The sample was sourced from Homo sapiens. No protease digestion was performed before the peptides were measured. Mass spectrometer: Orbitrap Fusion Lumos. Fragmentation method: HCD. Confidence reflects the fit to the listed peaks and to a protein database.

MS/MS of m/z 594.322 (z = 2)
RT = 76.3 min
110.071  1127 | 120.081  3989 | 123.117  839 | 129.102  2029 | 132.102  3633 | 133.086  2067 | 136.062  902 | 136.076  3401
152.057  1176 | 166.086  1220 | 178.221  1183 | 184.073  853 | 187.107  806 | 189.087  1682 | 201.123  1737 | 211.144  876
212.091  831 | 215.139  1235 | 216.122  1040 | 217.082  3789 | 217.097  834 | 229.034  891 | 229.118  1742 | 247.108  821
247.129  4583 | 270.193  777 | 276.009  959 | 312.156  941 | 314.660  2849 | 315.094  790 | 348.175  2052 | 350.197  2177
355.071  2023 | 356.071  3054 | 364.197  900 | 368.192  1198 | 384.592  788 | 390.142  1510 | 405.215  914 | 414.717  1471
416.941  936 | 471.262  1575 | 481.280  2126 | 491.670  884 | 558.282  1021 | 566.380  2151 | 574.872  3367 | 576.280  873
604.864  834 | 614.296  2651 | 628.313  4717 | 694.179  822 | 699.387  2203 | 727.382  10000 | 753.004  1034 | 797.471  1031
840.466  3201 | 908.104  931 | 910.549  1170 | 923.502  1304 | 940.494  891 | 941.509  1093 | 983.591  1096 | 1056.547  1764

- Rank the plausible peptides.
  - LPAAQM(+15.99)VITDL, 0.99

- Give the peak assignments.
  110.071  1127 n/a | 120.081  3989 n/a | 123.117  839 n/a | 129.102  2029 n/a | 132.102  3633 y1 | 133.086  2067 n/a | 136.062  902 n/a | 136.076  3401 n/a
152.057  1176 n/a | 166.086  1220 n/a | 178.221  1183 n/a | 184.073  853 n/a | 187.107  806 n/a | 189.087  1682 n/a | 201.123  1737 n/a | 211.144  876 b2
212.091  831 n/a | 215.139  1235 n/a | 216.122  1040 n/a | 217.082  3789 n/a | 217.097  834 n/a | 229.034  891 n/a | 229.118  1742 y2-H2O | 247.108  821 n/a
247.129  4583 y2 | 270.193  777 n/a | 276.009  959 n/a | 312.156  941 n/a | 314.660  2849 n/a | 315.094  790 n/a | 348.175  2052 y3 | 350.197  2177 n/a
355.071  2023 n/a | 356.071  3054 n/a | 364.197  900 n/a | 368.192  1198 internal-PAAQ | 384.592  788 n/a | 390.142  1510 n/a | 405.215  914 n/a | 414.717  1471 n/a
416.941  936 n/a | 471.262  1575 n/a | 481.280  2126 b5 | 491.670  884 n/a | 558.282  1021 n/a | 566.380  2151 n/a | 574.872  3367 n/a | 576.280  873 n/a
604.864  834 n/a | 614.296  2651 internal-PAAQM(+15.99)V | 628.313  4717 b6 | 694.179  822 n/a | 699.387  2203 a7 | 727.382  10000 b7 | 753.004  1034 n/a | 797.471  1031 n/a
840.466  3201 b8 | 908.104  931 n/a | 910.549  1170 n/a | 923.502  1304 b9-H2O | 940.494  891 n/a | 941.509  1093 b9 | 983.591  1096 n/a | 1056.547  1764 b10

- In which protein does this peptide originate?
  Solute carrier family 67 member A1 (SLC67A1, Q96BI1), residues 133 to 143.